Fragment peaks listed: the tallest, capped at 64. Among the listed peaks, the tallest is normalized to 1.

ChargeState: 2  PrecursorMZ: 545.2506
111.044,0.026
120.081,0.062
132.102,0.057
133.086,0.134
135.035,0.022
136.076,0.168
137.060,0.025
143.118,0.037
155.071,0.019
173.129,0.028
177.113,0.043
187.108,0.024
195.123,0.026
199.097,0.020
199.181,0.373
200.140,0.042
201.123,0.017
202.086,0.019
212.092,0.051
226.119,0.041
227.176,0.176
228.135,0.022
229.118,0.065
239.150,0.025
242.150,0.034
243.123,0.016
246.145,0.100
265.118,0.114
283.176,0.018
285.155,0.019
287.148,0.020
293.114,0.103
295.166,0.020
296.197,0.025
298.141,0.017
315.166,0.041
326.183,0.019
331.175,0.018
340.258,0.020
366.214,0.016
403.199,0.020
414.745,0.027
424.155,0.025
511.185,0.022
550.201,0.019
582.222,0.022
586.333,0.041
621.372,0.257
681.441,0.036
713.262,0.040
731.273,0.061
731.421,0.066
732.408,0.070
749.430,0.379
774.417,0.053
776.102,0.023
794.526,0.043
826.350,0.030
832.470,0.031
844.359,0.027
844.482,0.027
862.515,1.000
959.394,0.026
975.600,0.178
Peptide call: YEMSYGLNI (secure, 99%)
PTMs: none | Calculated monoisotopic mass: 1088.4848 Da | Intensity explained: 18% | Backbone bonds with an ion: 6 of 8 | Neutral mass: 1088.487 Da
Ion assignments:
111.044,0.026 "none"
120.081,0.062 "none"
132.102,0.057 "y1"
133.086,0.134 "none"
135.035,0.022 "none"
136.076,0.168 "imm Y"
137.060,0.025 "none"
143.118,0.037 "none"
155.071,0.019 "none"
173.129,0.028 "none"
177.113,0.043 "none"
187.108,0.024 "none"
195.123,0.026 "none"
199.097,0.020 "none"
199.181,0.373 "none"
200.140,0.042 "none"
201.123,0.017 "none"
202.086,0.019 "none"
212.092,0.051 "none"
226.119,0.041 "none"
227.176,0.176 "none"
228.135,0.022 "y2-H2O"
229.118,0.065 "y2-NH3"
239.150,0.025 "none"
242.150,0.034 "none"
243.123,0.016 "none"
246.145,0.100 "y2"
265.118,0.114 "a2"
283.176,0.018 "none"
285.155,0.019 "none"
287.148,0.020 "none"
293.114,0.103 "b2"
295.166,0.020 "none"
296.197,0.025 "none"
298.141,0.017 "none"
315.166,0.041 "none"
326.183,0.019 "none"
331.175,0.018 "none"
340.258,0.020 "none"
366.214,0.016 "none"
403.199,0.020 "none"
414.745,0.027 "none"
424.155,0.025 "b3"
511.185,0.022 "b4"
550.201,0.019 "none"
582.222,0.022 "none"
586.333,0.041 "none"
621.372,0.257 "none"
681.441,0.036 "none"
713.262,0.040 "b6-H2O"
731.273,0.061 "b6"
731.421,0.066 "none"
732.408,0.070 "none"
749.430,0.379 "none"
774.417,0.053 "none"
776.102,0.023 "none"
794.526,0.043 "none"
826.350,0.030 "b7-H2O"
832.470,0.031 "none"
844.359,0.027 "b7"
844.482,0.027 "none"
862.515,1.000 "none"
959.394,0.026 "none"
975.600,0.178 "none"

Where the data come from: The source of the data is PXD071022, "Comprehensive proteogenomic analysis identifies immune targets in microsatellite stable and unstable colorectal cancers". Species: Homo sapiens. The peptides went into the measurement without being digested by a protease. Instrument | Orbitrap Ascend.